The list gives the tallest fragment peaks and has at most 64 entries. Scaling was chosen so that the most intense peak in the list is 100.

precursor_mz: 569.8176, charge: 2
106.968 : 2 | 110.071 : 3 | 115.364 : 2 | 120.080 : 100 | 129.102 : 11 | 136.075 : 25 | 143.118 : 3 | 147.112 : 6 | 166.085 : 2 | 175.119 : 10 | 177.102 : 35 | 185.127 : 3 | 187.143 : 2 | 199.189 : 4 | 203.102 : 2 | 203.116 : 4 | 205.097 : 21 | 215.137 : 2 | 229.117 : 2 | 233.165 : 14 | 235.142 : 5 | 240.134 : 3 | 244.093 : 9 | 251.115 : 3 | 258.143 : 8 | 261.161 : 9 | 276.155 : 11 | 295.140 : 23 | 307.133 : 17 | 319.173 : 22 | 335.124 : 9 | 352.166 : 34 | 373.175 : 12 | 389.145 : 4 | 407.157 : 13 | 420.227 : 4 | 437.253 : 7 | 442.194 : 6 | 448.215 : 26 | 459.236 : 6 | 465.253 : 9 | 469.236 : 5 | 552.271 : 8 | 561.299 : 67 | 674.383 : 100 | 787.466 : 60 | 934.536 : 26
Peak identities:
immonium F 120.08
y1 175.12
a2 177.10
b2 205.10
internal-FL-28 233.17
internal-FL 261.16
y3 319.17
b3 352.17
a4 437.25
y4 448.22
b4 465.25
y5 561.30
y6 674.38
y7 787.47
y8 934.54
Shortlist: {"GFFLLIEGSR": "99%"}
Modified residues: none; Chemical formula: C54H83N13O14; Monoisotopic mass: 1137.6182 Da; Intensity explained: 71%; Bonds covered: 7 of 9

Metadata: Proteolytic enzyme: trypsin.